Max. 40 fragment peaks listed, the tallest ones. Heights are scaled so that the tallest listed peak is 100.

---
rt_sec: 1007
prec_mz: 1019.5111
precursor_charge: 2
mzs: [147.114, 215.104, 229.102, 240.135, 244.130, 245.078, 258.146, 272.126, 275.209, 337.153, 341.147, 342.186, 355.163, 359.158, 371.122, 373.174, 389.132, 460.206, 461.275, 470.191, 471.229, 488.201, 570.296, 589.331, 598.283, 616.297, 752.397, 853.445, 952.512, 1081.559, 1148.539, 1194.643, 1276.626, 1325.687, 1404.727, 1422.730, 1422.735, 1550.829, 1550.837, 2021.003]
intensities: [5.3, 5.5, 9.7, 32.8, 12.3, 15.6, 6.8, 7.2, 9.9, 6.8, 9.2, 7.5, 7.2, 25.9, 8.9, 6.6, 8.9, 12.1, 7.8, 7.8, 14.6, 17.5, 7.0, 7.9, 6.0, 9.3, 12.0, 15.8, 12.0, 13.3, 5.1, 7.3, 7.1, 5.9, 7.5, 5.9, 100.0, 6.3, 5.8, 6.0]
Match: SGVDEKPMIEVTYQGEKK
Confidence in the match: 99%
Other contenders: none in contention
Elemental formula: C88H144N22O31S | Calculated mass: 2037.0089 Da | Precursor error: -0.6 ppm | Matched intensity: 69% | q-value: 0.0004 | Protein match: Heat shock 70 kDa protein (P11144) | Neutral mass: 2037.008 Da | Residues the ladder does not order: S1-V3, G15-E16
Explained peaks:
147.114,y1+
275.209,y2+
461.275,y4+
589.331,y5+
752.397,y6+
853.445,y7+
952.512,y8+
1081.559,y9+
1194.643,y10+
1325.687,y11+
1422.730,y12+
1550.829,y13+
244.130,b3+
359.158,b4+
488.201,b5+
616.297,b6+
1404.727,y12-H2O+
341.147,b4-H2O+
470.191,b5-H2O+
598.283,b6-H2O+
460.206,a5+
215.104,internal-VD
229.102,internal-PM
240.135,internal-EK-H2O
245.078,internal-DE
258.146,internal-EK
272.126,internal-GVD
342.186,internal-PMI
355.163,internal-DEK-H2O
373.174,internal-DEK
471.229,internal-PMIE
570.296,internal-PMIEV

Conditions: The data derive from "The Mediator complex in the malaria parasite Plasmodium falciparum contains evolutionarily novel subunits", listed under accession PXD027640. The sample was sourced from Plasmodium falciparum 3D7. Digestion of the proteins employed trypsin. The instrument used was Q Exactive.